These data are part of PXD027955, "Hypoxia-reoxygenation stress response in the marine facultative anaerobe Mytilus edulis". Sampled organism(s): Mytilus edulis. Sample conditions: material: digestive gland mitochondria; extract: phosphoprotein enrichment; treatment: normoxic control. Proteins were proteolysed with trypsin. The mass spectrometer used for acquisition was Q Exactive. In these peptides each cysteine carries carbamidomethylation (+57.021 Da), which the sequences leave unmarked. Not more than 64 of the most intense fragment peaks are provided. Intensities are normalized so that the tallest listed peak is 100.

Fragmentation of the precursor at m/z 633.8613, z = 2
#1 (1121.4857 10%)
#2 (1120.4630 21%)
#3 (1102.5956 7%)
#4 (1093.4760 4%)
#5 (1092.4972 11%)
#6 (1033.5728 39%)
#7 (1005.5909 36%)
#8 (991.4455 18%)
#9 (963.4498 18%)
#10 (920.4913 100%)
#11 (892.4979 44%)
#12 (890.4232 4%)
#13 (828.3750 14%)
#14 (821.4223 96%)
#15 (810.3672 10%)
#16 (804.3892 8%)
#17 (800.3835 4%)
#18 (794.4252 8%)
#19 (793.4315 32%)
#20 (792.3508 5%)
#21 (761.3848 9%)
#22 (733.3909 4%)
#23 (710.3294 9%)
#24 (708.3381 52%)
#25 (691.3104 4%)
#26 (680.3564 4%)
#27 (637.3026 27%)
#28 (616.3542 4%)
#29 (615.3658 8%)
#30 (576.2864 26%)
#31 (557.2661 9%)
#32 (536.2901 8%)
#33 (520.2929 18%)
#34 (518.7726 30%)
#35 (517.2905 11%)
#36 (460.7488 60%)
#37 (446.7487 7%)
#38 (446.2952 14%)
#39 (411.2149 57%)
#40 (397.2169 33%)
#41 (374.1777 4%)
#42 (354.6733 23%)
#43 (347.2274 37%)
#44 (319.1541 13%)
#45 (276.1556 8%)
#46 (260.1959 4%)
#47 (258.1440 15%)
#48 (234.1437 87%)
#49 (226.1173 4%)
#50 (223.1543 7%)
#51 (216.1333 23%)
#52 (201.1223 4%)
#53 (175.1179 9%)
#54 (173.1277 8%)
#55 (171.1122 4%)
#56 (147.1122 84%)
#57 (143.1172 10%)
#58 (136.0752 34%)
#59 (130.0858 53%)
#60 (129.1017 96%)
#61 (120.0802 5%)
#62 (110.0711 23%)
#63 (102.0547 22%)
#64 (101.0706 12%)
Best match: HLRDDAIVLSK [near certain, 99%]
PTMs: none
Precursor error: -0.9 ppm
Explained intensity: 69%
Bonds covered: 6 of 10
From protein: Dolichyl-diphosphooligosaccharide--protein glycosyltransferase subunit 2 (MEDL_56107, A0A8S3UP20)
Residues: 308-318
Neutral mass: 1265.708 Da
Order not shown by the fragments: H1-D5
Peaks accounted for: 110.0711 is H immonium; 129.1017 is y1-H2O; 130.0858 is y1-NH3; 147.1122 is y1; 173.1277 is int. LS-CO; 201.1223 is int. LS; 216.1333 is y2-H2O; 223.1543 is a2; 234.1437 is y2; 319.1541 is b5²⁺; 347.2274 is y3; 354.6733 is b6²⁺; 411.2149 is b7²⁺; 446.2952 is y4; 460.7488 is b8²⁺; 517.2905 is b9²⁺; 637.3026 is b5; 691.3104 is b6-NH3; 708.3381 is b6; 793.4315 is a7; 804.3892 is b7-NH3; 821.4223 is b7; 892.4979 is a8; 920.4913 is b8; 1033.5728 is b9; 1102.5956 is b10-H2O